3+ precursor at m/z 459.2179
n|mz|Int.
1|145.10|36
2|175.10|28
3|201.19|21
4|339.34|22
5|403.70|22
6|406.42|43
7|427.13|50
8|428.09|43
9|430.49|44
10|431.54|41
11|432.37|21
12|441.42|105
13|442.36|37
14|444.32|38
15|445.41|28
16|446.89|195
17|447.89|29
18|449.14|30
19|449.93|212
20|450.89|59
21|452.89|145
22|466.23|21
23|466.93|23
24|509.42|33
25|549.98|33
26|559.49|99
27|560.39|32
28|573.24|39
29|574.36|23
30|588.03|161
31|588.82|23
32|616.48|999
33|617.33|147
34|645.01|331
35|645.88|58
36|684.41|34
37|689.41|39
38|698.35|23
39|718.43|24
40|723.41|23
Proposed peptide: SGGGWAHYVGQEK (prob. 99%)
Calculated mass: 1374.6317 Da; Bonds covered: 6 of 12; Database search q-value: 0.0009; Order not shown by the fragments: A6-H7, Y8-K13
Assignments: y6+ = 723.41, y8++ = 466.23, y9++ = 559.49, y10++ = 588.03, y11++ = 616.48, y12++ = 645.01, b2+ = 145.10, b5-H2O+ = 427.13

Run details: Organisms in this study: Bathymodiolus thermophilus and Bathymodiolus azoricus. Conditions of this sample: material: gill tissue. The proteins had been digested by trypsin. MS2 resolution: low (0.5 m/z tolerance).